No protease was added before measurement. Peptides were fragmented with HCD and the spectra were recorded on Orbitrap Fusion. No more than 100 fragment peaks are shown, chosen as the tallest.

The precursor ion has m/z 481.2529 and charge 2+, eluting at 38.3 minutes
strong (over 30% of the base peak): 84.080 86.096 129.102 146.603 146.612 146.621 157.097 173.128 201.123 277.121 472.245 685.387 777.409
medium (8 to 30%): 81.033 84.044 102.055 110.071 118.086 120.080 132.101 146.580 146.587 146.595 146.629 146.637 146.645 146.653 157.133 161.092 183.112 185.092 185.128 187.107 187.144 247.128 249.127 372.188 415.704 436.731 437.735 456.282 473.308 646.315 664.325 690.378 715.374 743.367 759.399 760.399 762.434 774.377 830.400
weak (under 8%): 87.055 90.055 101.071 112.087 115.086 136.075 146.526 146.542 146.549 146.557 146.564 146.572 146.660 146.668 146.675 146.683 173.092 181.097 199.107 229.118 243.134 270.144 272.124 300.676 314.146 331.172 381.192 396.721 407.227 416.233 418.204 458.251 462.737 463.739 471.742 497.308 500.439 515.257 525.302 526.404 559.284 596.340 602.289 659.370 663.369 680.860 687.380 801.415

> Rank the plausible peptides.
SPSSRSIDI
Estimated confidence: secure

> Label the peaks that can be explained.
86.096 Imm-L/I | 112.087 Imm-R-17 | 132.101 y1 | 157.097 a2 | 185.092 b2 | 229.118 y2-18 | 247.128 y2 | 249.127 b5-18^2 | 272.124 b3 | 331.172 int. SSR | 415.704 b8^2 | 418.204 int. SSRS | 437.735 y8^2 | 472.245 p-18^2 | 515.257 b5 | 602.289 b6 | 687.380 a7 | 690.378 y6 | 715.374 b7 | 759.399 y7-18 | 777.409 y7 | 830.400 b8

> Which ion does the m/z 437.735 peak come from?
The ion y8^2 gives the peak at m/z 437.735; it corresponds to the last 8 residues (PSSRSIDI), charge 2+.